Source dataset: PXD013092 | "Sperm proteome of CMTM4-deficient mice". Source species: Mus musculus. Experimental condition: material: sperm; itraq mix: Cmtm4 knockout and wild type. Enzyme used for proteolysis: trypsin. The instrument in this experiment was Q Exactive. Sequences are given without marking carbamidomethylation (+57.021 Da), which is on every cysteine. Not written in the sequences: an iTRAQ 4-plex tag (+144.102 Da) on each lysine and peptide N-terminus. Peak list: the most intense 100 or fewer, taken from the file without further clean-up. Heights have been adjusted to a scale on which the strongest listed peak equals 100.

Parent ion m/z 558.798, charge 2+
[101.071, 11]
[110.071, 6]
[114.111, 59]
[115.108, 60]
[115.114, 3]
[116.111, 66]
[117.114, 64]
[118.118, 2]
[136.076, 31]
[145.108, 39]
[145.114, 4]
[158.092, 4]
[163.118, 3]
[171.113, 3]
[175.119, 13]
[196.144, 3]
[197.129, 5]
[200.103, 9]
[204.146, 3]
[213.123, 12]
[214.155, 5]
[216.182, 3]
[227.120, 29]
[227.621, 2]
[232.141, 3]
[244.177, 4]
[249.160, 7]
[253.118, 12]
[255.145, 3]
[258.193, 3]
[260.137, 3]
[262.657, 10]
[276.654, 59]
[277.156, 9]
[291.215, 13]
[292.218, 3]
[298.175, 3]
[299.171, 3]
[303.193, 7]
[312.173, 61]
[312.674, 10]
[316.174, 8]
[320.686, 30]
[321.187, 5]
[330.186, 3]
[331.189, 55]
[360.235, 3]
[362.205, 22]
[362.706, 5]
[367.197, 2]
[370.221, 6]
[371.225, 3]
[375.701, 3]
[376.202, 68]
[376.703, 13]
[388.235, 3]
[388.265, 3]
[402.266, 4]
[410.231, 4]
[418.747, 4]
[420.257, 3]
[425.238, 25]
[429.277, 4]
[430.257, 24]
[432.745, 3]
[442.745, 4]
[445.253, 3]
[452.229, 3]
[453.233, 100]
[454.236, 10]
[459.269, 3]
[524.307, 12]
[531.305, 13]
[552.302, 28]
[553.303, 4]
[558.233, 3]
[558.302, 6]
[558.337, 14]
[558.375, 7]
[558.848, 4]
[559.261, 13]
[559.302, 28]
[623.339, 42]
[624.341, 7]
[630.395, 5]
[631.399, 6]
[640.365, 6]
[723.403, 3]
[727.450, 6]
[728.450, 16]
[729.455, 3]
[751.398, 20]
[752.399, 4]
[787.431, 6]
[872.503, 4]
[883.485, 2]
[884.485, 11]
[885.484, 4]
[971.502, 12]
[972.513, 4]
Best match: GGGHVAQIYA
How sure: good
PTMs: only the fixed ones; Intensity explained: 63%; Backbone bonds with an ion: 6 of 9; Protein match: Small ribosomal subunit protein uS9 (Rps16, P14131); Neutral mass: 1115.581 Da; Peptide ends: one end was not made by the enzyme; Order not fixed by the main ion series: G1-G3, Y9-A10
Fragment ions:
y2 +YA: 253.118
b3 +GGG: 316.174
b4 +H: 453.233
b5 +V: 552.302
b5²⁺: 276.654
b6 +A: 623.339
b6²⁺: 312.173
b7 +Q: 751.398
b7²⁺: 376.202
b8²⁺ +I: 432.745
b7-H2O²⁺: 367.197
a4: 425.238
a5: 524.307
a7: 723.403
int VA: 171.113
int AQ: 200.103
int IY-CO: 249.160
int IY: 277.156
int VAQ: 299.171
immonium Q: 101.071
immonium H: 110.071
immonium Y: 136.076
intact tag: 145.108
reporter ion: 114.111
reporter ion: 115.108
reporter ion: 115.114
reporter ion: 116.111
reporter ion: 117.114
reporter ion+i: 118.118
b6²⁺+i: 312.674
b7²⁺+i: 376.703
b4+i: 454.236
b5+i: 553.303
b6+i: 624.341
b7+i: 752.399